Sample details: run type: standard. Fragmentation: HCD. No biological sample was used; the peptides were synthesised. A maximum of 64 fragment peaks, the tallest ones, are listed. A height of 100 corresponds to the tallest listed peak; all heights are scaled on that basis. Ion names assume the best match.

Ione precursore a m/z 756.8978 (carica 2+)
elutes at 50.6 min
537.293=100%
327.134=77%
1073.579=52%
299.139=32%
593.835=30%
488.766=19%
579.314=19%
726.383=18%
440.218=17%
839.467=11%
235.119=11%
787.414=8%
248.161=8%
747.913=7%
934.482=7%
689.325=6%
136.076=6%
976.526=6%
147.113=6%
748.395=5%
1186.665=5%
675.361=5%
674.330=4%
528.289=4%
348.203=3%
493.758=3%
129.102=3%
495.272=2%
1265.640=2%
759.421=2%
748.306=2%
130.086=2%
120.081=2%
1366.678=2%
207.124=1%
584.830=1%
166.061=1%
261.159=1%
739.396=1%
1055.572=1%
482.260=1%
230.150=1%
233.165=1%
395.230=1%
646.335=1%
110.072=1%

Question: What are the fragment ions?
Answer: 147.11 = y1 | 248.16 = y2 | 395.23 = y3 | 482.26 = y4 | 579.31 = y5 | 726.38 = y6 | 839.47 = y7 | 976.53 = y8 | 488.77 = y8^2 | 1073.58 = y9 | 537.29 = y9^2 | 1186.67 = y10 | 593.84 = y10^2 | 675.36 = y11^2 | 327.13 = b2 | 440.22 = b3 | 674.33 = b5 | 787.41 = b6 | 934.48 = b7 | 1265.64 = b10 | 1366.68 = b11 | 129.10 = y1-H2O | 130.09 = y1-NH3 | 230.15 = y2-H2O | 1055.57 = y9-H2O | 528.29 = y9-H2O^2 | 584.83 = y10-H2O^2 | 299.14 = a2 | 646.34 = a5 | 759.42 = a6 | 207.12 = internal PH-CO | 233.17 = internal LF-CO | 235.12 = internal PH | 261.16 = internal LF | 348.20 = internal LPH | 495.27 = internal PHLF | 110.07 = imm(H) | 120.08 = imm(F) | 136.08 = imm(Y)

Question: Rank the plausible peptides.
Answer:
  YYLPHLFPSFTK	99%

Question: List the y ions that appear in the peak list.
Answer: y1, y2, y3, y4, y5, y6, y7, y8, y9, y10 and y11.